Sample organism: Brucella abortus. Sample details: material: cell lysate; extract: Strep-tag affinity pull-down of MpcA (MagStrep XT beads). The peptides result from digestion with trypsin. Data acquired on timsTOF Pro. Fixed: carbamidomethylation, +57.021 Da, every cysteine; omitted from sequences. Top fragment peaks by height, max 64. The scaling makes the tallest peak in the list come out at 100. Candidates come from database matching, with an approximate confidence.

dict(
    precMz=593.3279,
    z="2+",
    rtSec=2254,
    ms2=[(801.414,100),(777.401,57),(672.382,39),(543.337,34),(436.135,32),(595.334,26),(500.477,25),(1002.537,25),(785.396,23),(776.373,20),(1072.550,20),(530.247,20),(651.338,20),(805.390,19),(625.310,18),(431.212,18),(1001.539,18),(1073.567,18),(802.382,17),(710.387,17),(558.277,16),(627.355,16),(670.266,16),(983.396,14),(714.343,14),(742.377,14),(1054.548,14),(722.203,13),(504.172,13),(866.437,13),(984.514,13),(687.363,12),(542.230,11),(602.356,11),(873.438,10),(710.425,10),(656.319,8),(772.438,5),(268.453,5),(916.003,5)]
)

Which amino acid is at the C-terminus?
Lysine, symbol K.

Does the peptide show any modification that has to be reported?
No modifications to list.

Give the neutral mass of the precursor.
1184.641 Da, from (m/z − 1.00728) × 2.

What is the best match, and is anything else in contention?
IASIEEPWIK
Chance of being right: 99%

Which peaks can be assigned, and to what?
543.34  y4
672.38  y5
801.41  y6
1001.54  y8
1072.55  y9
984.51  y8-NH3
1054.55  y9-H2O
625.31  b6-H2O
542.23  int EEPW